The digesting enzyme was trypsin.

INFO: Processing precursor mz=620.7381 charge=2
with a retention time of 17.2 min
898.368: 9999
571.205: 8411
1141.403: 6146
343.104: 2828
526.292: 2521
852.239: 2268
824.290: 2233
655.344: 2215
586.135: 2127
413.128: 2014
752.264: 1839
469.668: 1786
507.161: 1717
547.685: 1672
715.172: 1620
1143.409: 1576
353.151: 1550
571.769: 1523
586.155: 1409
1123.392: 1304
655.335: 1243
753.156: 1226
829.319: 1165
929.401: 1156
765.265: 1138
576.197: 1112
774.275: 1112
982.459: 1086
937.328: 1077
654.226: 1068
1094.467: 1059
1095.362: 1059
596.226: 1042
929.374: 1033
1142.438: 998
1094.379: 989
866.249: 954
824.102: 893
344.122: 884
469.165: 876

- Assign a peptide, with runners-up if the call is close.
  VY[Phospho]Y[Phospho]EHLEK (0.99)

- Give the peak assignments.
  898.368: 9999 y6+
571.205: 8411 y7++
1141.403: 6146 y7+
343.104: 2828 b2+
526.292: 2521 y4+
852.239: 2268 b5+
824.290: 2233 none
655.344: 2215 y5+
586.135: 2127 b3+
413.128: 2014 none
752.264: 1839 none
469.668: 1786 none
507.161: 1717 none
547.685: 1672 b7++
715.172: 1620 b4+
1143.409: 1576 none
353.151: 1550 none
571.769: 1523 none
586.155: 1409 none
1123.392: 1304 y7-H2O+
655.335: 1243 none
753.156: 1226 none
829.319: 1165 none
929.401: 1156 none
765.265: 1138 none
576.197: 1112 none
774.275: 1112 none
982.459: 1086 none
937.328: 1077 none
654.226: 1068 none
1094.467: 1059 none
1095.362: 1059 none
596.226: 1042 none
929.374: 1033 none
1142.438: 998 none
1094.379: 989 b7+
866.249: 954 none
824.102: 893 none
344.122: 884 none
469.165: 876 none

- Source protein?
  Small subunit processome component 20 homolog (UTP20, O75691), residues 758 to 765.

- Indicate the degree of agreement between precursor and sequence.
  Calculation gives m/z 620.7380, hence an error of +0.2 ppm.